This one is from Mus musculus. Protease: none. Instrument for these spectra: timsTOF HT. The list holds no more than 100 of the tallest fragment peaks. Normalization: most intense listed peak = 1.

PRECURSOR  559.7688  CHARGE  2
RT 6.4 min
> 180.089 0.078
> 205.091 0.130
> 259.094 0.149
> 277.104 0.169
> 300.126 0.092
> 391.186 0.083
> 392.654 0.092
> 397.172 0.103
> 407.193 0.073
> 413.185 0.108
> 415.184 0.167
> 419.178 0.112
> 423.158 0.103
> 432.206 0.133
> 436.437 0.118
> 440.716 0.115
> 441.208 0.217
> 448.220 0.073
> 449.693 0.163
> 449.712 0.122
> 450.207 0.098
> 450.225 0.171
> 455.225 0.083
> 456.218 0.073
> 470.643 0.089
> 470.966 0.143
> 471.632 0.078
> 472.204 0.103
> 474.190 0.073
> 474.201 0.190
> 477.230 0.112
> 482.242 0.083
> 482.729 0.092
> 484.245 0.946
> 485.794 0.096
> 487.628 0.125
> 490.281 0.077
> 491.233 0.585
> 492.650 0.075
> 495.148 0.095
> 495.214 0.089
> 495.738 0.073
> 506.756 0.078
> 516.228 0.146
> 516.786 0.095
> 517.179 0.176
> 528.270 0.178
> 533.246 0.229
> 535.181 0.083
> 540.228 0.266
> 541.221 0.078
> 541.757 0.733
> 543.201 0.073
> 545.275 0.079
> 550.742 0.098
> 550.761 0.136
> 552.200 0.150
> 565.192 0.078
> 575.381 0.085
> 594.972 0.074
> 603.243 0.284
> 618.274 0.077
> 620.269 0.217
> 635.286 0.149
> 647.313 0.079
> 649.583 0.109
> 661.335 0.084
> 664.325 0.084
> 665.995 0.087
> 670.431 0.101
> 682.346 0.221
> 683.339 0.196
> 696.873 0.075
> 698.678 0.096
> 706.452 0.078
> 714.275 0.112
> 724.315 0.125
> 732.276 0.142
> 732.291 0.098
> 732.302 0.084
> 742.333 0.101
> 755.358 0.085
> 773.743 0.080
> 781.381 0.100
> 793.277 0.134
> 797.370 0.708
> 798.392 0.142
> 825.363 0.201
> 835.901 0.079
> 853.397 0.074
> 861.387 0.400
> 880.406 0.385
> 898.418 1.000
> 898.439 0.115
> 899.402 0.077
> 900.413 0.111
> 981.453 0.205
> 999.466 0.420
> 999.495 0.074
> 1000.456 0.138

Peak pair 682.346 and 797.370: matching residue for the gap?
The match is aspartate (D): gap 115.024, residue mass 115.027.

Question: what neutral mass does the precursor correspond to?
1117.523 Da. Working: subtract the proton mass 1.00728 from the m/z, then multiply by 2.

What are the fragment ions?
635.286: y(6); 861.387: y(8); 484.245: b(4); 682.346: b(6); 797.370: b(7); 898.418: b(8); 449.712: b(8)^2; 999.466: b(9); 419.178: y(4)-18; 880.406: b(8)-18; 981.453: b(9)-18; 491.233: b(9)-18^2; 550.761: parent-18^2; 415.184: int(PTDT); 516.228: int(PTDTT); 540.228: int(PEPTD)

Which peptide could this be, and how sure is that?
KEPEPTDTTT
Estimated probability: 0.99

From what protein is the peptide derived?
NADH dehydrogenase [ubiquinone] flavoprotein 3, mitochondrial (Ndufv3, Q8BK30), residues 57 to 66.